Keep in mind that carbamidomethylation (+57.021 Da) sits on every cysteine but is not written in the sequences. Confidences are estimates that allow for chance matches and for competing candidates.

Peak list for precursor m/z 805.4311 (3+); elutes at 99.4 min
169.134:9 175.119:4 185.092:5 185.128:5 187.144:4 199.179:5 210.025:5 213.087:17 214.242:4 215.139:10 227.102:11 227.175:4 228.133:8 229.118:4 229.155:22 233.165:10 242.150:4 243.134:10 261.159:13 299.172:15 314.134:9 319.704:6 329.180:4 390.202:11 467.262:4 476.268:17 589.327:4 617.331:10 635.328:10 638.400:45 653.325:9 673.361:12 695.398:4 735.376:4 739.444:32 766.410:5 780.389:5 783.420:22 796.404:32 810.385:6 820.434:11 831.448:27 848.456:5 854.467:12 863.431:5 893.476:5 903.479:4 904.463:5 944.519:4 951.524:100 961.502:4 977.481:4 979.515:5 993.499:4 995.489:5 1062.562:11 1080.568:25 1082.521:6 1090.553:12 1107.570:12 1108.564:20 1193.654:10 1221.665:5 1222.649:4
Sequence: FLEVQYLTGGLIEPDTPGRVPL (confidence 90%)
Mods: none
Chemical formula: C112H176N26O33
Monoisotopic mass: 2413.2893 Da
Precursor error: -7.4 ppm
Source protein: Plectin (PLEC, Q15149)
Residues the ladder does not order: F1-L2, V4-Q5, T8-G10, P17-V20, P21-L22
Annotation: 185.09 is internal PD-CO, 187.14 is internal LT-CO, 199.18 is internal LI-CO, 213.09 is internal PD, 215.14 is internal LT, 227.10 is internal EP, 227.18 is internal LI, 228.13 is internal VQ, 229.12 is internal EV, 229.16 is y2, 233.17 is a2, 243.13 is internal LE, 261.16 is b2, 314.13 is internal PDT, 319.70 is y6++, 329.18 is internal LTGG, 390.20 is b3, 467.26 is y9-H2O++, 476.27 is y9++, 617.33 is b5, 638.40 is y6, 739.44 is y7, 780.39 is b6, 854.47 is y8, 893.48 is b7, 951.52 is y9, 1062.56 is y10-H2O, 1080.57 is y10, 1090.55 is b10-H2O, 1108.56 is b10, 1193.65 is y11, 1221.67 is b11

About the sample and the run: In terms of species, the sample is from Homo sapiens. Recorded for this sample: material: lung tissue; clinical group: lung adenocarcinoma tumor; method: nanoLC-MS/MS, Q Exactive Plus, data-dependent, label-free. Which fragmentation method? HCD.